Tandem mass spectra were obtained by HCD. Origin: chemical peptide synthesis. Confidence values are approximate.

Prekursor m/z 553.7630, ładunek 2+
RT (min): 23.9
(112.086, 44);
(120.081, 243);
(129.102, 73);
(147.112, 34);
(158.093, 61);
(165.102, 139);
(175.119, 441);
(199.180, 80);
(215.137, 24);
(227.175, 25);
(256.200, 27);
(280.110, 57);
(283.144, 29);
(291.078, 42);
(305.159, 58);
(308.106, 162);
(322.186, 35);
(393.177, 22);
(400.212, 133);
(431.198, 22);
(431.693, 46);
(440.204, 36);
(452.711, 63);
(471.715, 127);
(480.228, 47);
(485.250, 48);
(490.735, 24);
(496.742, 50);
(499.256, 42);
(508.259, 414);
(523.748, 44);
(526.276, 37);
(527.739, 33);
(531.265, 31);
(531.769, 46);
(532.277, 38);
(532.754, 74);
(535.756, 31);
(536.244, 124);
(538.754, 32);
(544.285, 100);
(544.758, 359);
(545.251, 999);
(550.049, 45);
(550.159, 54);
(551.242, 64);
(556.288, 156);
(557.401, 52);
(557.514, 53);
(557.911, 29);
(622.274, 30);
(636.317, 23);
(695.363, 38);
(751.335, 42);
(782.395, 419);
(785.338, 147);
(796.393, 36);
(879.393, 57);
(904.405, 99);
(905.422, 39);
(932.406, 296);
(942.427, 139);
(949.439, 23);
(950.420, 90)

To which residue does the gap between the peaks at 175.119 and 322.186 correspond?
The gap equals 147.067 and corresponds to phenylalanine (F), which has a residue mass of 147.068.

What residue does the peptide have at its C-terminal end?
R = arginine.

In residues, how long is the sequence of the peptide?
A total of 8 residues.

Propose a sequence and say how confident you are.
FC[+57.0215]SRAYFR
Estimated confidence: confident, 99%

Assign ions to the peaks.
R-NH3 immonium 112.086 | F immonium 120.081 | y1-NH3 158.093 | y1 175.119 | a2 280.110 | y2-NH3 305.159 | b2 308.106 | y2 322.186 | b6²⁺ 393.177 | y6²⁺ 400.212 | y7-NH3²⁺ 471.715 | y7²⁺ 480.228 | y3 485.250 | precursor-H2O²⁺ 544.758 | precursor-NH3²⁺ 545.251 | b4 551.242 | y4 556.288 | b5 622.274 | y5-NH3 695.363 | y6-NH3 782.395 | b6 785.338 | b7 932.406 | y7-NH3 942.427

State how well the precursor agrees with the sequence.
m/z (calc) = 553.7636; error = -1.2 ppm.

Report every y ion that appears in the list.
y1, y2, y3, y4, y6 and y7.

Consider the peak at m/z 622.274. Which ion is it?
Peak at m/z 622.274, assigned b5: the first 5 residues (FCSRA), charge 1+.